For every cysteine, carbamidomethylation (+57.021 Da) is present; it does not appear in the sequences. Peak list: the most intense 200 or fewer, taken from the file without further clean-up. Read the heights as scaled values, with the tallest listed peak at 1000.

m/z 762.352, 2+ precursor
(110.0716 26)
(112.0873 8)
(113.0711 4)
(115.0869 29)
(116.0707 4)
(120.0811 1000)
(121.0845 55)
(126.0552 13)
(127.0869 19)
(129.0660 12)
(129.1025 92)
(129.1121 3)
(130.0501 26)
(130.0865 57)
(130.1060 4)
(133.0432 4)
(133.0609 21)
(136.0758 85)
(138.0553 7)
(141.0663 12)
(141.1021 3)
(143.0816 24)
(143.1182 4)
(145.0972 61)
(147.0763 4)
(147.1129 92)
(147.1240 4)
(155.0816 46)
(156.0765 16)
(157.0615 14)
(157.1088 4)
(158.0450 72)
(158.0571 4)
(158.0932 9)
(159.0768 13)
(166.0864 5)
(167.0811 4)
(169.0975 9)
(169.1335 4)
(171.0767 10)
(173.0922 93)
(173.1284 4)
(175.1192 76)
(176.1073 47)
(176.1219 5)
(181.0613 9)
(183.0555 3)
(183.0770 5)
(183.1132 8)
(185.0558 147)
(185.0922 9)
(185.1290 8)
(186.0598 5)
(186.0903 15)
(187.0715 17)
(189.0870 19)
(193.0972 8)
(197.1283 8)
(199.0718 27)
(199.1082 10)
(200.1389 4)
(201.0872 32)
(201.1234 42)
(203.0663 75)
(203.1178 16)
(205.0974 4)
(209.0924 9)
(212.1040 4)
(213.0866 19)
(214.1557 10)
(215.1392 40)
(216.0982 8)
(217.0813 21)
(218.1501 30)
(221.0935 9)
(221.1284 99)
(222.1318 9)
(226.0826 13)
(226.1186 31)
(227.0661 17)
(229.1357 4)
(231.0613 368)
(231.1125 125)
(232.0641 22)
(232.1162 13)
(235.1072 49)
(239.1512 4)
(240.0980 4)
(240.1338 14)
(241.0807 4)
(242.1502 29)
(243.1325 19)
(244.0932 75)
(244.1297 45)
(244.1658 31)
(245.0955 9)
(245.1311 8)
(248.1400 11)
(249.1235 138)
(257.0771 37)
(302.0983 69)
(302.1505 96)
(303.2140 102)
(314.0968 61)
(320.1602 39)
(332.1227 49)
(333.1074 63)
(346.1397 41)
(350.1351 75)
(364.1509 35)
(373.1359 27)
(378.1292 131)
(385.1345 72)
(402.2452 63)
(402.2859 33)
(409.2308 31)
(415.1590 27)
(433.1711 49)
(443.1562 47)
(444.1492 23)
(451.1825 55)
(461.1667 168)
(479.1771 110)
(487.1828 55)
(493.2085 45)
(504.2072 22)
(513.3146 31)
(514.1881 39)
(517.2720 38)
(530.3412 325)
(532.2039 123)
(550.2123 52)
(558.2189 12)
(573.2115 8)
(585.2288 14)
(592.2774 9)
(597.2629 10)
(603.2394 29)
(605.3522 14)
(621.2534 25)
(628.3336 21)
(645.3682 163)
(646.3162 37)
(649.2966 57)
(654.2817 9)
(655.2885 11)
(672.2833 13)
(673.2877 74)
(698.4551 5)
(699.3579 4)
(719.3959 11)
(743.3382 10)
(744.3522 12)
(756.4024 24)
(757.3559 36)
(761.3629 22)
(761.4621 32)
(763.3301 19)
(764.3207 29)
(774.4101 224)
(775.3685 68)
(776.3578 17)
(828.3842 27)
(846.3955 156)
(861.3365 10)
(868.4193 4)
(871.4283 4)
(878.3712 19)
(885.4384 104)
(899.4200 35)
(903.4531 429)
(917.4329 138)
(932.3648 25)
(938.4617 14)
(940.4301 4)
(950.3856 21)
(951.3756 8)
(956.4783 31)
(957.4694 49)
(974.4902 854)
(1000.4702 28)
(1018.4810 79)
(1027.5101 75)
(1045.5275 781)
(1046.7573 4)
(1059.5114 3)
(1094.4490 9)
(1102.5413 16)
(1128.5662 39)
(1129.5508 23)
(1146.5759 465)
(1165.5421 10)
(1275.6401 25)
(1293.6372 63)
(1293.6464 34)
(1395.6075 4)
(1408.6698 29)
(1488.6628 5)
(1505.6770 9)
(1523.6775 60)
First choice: N(deam)DFTAAEEDQVRK
Assignment confidence: confident
Modified residues: deamidation on N1
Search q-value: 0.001
Organism: Spodoptera frugiperda
Measured neutral mass: 1522.689 Da
Fragment annotation:
147.1129,y1
303.2140,y2
402.2859,y3
530.3412,y4
645.3682,y5
774.4101,y6
903.4531,y7
974.4902,y8
1045.5275,y9
1146.5759,y10
1293.6464,y11
1408.6698,y12
231.0613,b2
378.1292,b3
479.1771,b4
550.2123,b5
621.2534,b6
129.1025,y1-H2O
130.0865,y1-NH3
513.3146,y4-NH3
756.4024,y6-H2O
885.4384,y7-H2O
956.4783,y8-H2O
957.4694,y8-NH3
1027.5101,y9-H2O
1128.5662,y10-H2O
1129.5508,y10-NH3
1275.6401,y11-H2O
461.1667,b4-H2O
532.2039,b5-H2O
603.2394,b6-H2O
203.0663,a2
350.1351,a3
451.1825,a4
115.0869,internal AA-CO
143.0816,internal AA
145.0972,internal TA-CO
155.0816,internal TA-H2O
173.0922,internal TA
183.0770,internal AE-H2O
201.0872,internal AE
216.0982,internal DQ-CO
221.1284,internal FT-CO
226.1186,internal TAA-H2O
231.1125,internal FT-H2O
244.0932,internal DQ
244.1297,internal TAA
249.1235,internal FT
302.1505,internal FTA-H2O
320.1602,internal FTA
346.1397,internal DFT-H2O
364.1509,internal DFT
373.1359,internal EDQ
112.0873,imm(R-NH3)
120.0811,imm(F)
129.1121,imm(R)
121.0845,imm(F) isotope
222.1318,internal FT-CO isotope
232.0641,b2 isotope
232.1162,internal FT-H2O isotope
245.0955,internal DQ isotope
245.1311,internal TAA isotope

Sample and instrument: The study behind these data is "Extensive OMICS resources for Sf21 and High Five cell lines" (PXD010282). Species listed for the study: Spodoptera frugiperda and Trichoplusia ni. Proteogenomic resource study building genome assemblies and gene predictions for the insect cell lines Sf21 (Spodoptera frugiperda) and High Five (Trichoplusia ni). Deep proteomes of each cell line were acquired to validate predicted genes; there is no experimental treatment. Recorded for this sample: strain: Sf21; material: cells; extract: tryptic peptides, high pH reversed-phase prefractionated; method: MaxQuant Andromeda peak list, HCD FTMS. Digestion protease: trypsin. Where isotope peaks gave a fragment's charge, it was converted to its singly charged m/z.